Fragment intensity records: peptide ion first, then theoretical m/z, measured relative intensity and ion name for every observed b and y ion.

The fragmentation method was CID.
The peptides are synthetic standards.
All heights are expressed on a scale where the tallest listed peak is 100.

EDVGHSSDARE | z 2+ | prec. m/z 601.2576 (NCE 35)
245.077, 2 b2; 375.199, 100 y3; 401.167, 25 b4; 429.689, 10 y8++;
449.680, 10 b9++; 479.223, 65 y9++; 490.226, 5 y4; 527.731, 20 b10++;
536.736, 13 y10++; 538.226, 18 b5; 577.258, 15 y5; 625.258, 7 b6;
664.290, 47 y6; 801.349, 12 y7; 827.317, 60 b8; 858.370, 17 y8;
957.438, 3 y9

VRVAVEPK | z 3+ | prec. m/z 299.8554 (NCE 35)
147.113, 4 y1; 178.126, 14 b3++; 187.108, 3 y3++; 213.645, 61 b4++;
236.642, 38 y4++; 244.166, 73 y2; 256.177, 27 b2; 263.179, 55 b5++;
272.160, 12 y5++; 321.695, 8 y6++; 327.700, 54 b6++; 355.245, 100 b3;
373.208, 55 y3; 376.227, 1 b7++; 399.745, 30 y7++; 426.282, 77 b4;
472.277, 81 y4; 525.351, 17 b5; 543.314, 3 y5

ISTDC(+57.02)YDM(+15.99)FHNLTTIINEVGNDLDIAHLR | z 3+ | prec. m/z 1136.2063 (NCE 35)
362.709, 2 y6++; 417.198, 2 b4; 419.251, 4 y7++; 425.262, 8 y3;
476.764, 4 y8++; 496.299, 22 y4; 533.786, 4 y9++; 562.296, 6 y10++;
577.229, 2 b5; 609.383, 34 y5; 611.831, 7 y11++; 643.744, 6 b10++;
676.352, 7 y12++; 700.766, 5 b11++; 724.410, 22 y6; 733.373, 14 y13++;
740.292, 5 b6; 757.308, 9 b12++; 789.915, 12 y14++; 807.832, 6 b13++;
837.494, 32 y7; 846.457, 9 y15++; 855.319, 9 b7; 858.356, 16 b14++;
896.981, 15 y16++; 914.898, 7 b15++; 947.505, 14 y17++; 952.521, 24 y8;
971.440, 14 b16++; 1002.354, 13 b8; 1004.047, 5 y18++; 1028.461, 12 b17++;
1061.069, 8 y19++; 1066.564, 24 y9; 1092.982, 28 b18++; 1123.585, 100 y10;
1129.598, 2 y20++; 1142.517, 5 b19++; 1149.423, 4 b9; 1171.027, 7 b20++;
1203.132, 6 y21++; 1222.654, 49 y11; 1228.049, 14 b21++; 1276.650, 18 y22++;
1285.562, 21 b22++; 1286.482, 11 b10; 1334.163, 13 y23++; 1342.104, 2 b23++;
1351.696, 19 y12; 1399.618, 27 b24++; 1400.525, 12 b11; 1415.695, 14 y24++;
1456.160, 13 b25++; 1465.739, 42 y13; 1491.678, 14 b26++; 1495.710, 8 y25++;
1513.609, 14 b12; 1553.224, 6 y26++; 1560.208, 9 b27++; 1578.823, 26 y14;
1603.748, 4 y27++; 1614.656, 8 b13; 1616.750, 16 b28++; 1647.264, 5 y28++;
1691.907, 5 y15; 1715.704, 6 b14; 1792.955, 6 y16; 1828.788, 13 b15;
1894.003, 1 y17; 1941.872, 8 b16

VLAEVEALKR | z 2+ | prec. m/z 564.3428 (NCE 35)
175.119, 5 y1; 213.160, 18 b2; 284.197, 8 b3; 303.214, 7 y2;
358.227, 7 y6++; 413.239, 19 b4; 416.298, 7 y3; 422.748, 10 y7++;
458.267, 100 y8++; 487.335, 20 y4; 512.308, 6 b5; 514.809, 40 y9++;
616.378, 45 y5; 641.350, 4 b6; 712.388, 6 b7; 715.446, 48 y6;
825.472, 6 b8; 844.489, 25 y7; 915.526, 71 y8; 953.567, 2 b9;
1028.610, 2 y9

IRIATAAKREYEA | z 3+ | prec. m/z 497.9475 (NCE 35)
219.098, 4 y2; 270.192, 8 b2; 278.184, 4 b5++; 313.703, 10 b6++;
349.221, 4 b7++; 382.161, 4 y3; 383.277, 6 b3; 398.203, 16 y6++;
413.269, 4 b8++; 433.722, 18 y7++; 454.314, 24 b4; 469.241, 24 y8++;
511.203, 6 y4; 519.764, 4 y9++; 555.361, 57 b5; 611.825, 55 y11++;
626.398, 57 b6; 637.372, 49 b11++; 667.305, 22 y5; 689.875, 4 y12++;
697.436, 26 b7; 701.894, 100 b12++; 795.400, 47 y6; 866.437, 10 y7;
937.474, 4 y8

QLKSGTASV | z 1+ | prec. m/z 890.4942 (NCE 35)
370.245, 7 b3; 457.277, 8 b4; 514.298, 12 b5; 521.257, 16 y6;
615.346, 14 b6; 649.352, 100 y7; 686.383, 48 b7; 762.436, 6 y8;
773.415, 40 b8

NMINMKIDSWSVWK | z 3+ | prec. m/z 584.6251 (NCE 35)
246.091, 12 b2; 333.192, 1 y2; 359.175, 11 b3; 432.261, 1 y3;
454.219, 2 y7++; 480.736, 2 b8++; 510.761, 4 y8++; 519.293, 6 y4;
574.809, 7 y9++; 604.258, 1 b5; 640.329, 4 y10++; 697.350, 31 y11++;
705.372, 2 y5; 732.353, 2 b6; 753.892, 100 y12++; 792.404, 4 y6;
803.381, 1 b13++; 819.413, 7 y13++; 907.431, 5 y7; 1020.515, 1 y8

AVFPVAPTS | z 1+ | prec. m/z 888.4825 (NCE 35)
304.150, 7 y3; 318.181, 1 b3; 375.187, 8 y4; 415.234, 5 b4;
514.302, 7 b5; 571.309, 58 y6; 585.340, 100 b6; 682.392, 3 b7;
718.377, 32 y7; 783.440, 7 b8

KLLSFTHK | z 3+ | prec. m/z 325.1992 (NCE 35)
142.589, 2 y2++; 147.113, 9 y1; 193.113, 12 y3++; 221.655, 5 b4++;
242.186, 2 b2; 266.648, 16 y4++; 284.172, 12 y2; 295.189, 5 b5++;
310.164, 25 y5++; 355.270, 9 b3; 366.706, 32 y6++; 385.219, 53 y3;
414.242, 16 b7++; 423.248, 100 y7++; 442.302, 23 b4; 532.288, 9 y4;
589.371, 5 b5; 619.320, 12 y5

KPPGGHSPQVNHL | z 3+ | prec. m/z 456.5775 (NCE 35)
132.102, 1 y1; 226.155, 7 b2; 269.161, 6 y2; 287.658, 3 b6++;
323.208, 1 b3; 331.174, 10 b7++; 354.195, 30 y6++; 380.229, 3 b4;
383.204, 3 y3; 397.711, 9 y7++; 437.251, 5 b5; 482.272, 3 y4;
523.262, 3 y10++; 550.286, 9 b11++; 571.789, 33 y11++; 574.310, 7 b6;
610.331, 15 y5; 618.815, 33 b12++; 620.315, 100 y12++; 661.342, 7 b7;
707.383, 10 y6; 794.416, 1 y7

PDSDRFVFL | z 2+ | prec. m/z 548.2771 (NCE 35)
213.087, 9 b2; 279.170, 45 y2; 300.119, 2 b3; 359.661, 5 b6++;
409.196, 26 b7++; 415.146, 7 b4; 482.730, 100 b8++; 525.307, 15 y4;
571.247, 4 b5; 681.408, 7 y5; 718.315, 10 b6; 796.435, 3 y6;
817.384, 94 b7; 883.467, 18 y7; 964.452, 15 b8; 998.494, 7 y8

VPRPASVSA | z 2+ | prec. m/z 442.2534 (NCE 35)
177.087, 40 y2; 276.155, 3 y3; 304.679, 1 b6++; 353.230, 6 b3;
354.214, 13 b7++; 392.719, 15 y8++; 397.730, 100 b8++; 434.225, 11 y5;
521.319, 3 b5; 531.277, 5 y6; 608.352, 11 b6; 687.378, 3 y7;
707.420, 88 b7; 784.431, 3 y8; 794.452, 4 b8